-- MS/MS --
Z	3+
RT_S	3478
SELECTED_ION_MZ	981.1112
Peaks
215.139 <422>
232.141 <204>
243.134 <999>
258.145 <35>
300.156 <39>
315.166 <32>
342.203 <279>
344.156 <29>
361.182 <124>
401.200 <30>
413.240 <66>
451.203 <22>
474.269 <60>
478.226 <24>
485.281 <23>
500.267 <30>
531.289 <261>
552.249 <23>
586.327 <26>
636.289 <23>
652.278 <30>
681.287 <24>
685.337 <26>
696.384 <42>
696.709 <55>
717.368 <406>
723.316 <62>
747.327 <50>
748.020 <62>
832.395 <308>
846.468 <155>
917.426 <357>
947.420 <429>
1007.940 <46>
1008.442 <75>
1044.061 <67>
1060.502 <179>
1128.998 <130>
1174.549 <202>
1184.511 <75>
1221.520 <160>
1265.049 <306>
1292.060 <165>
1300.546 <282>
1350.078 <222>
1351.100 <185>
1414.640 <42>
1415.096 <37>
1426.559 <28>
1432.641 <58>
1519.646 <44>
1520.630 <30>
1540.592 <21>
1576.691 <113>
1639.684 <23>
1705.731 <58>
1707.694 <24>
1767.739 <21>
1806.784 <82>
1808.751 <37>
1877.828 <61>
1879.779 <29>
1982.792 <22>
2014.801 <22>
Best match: LEVASGQGGQHATEGSEENLDDWGLEGR - 99%
Formula: C121H185N37O49 | Explained intensity: 71% | Cleavages seen: 20 of 27 | From protein: Zinc finger protein 646 (Zfp646, Q6NV66) | Protein positions: 1360-1387 | Protein's organism: Mus musculus | Precursor neutral mass: 2940.312 Da | Stretches of unproven order: L1-E2, G6-Q7, G8-Q10, G15-S16, G27-R28
Fragment assignments: 232.14 -> y2, 361.18 -> y3, 474.27 -> y4, 531.29 -> y5, 717.37 -> y6, 832.40 -> y7, 947.42 -> y8, 1060.50 -> y9, 1174.55 -> y10, 1432.64 -> y12, 1576.69 -> y14, 1705.73 -> y15, 1806.78 -> y16, 1877.83 -> y17, 1007.94 -> y18++, 1129.00 -> y21++, 1221.52 -> y23++, 1265.05 -> y24++, 243.13 -> b2, 342.20 -> b3, 413.24 -> b4, 500.27 -> b5, 344.16 -> y3-NH3, 1184.51 -> y22-NH3++, 1292.06 -> y25-NH3++, 215.14 -> a2, 258.15 -> internal VAS, 300.16 -> internal EVA, 315.17 -> internal VASG, 1008.44 -> y18++ isotope

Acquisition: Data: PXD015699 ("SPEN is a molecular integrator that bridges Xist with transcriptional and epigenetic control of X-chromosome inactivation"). Source species: Mus musculus. Sample details: material: nuclear extract; extract: GFP-trap immunoprecipitate. Enzyme: trypsin. Acquisition details: instrument Q Exactive HF-X, fragmentation HCD.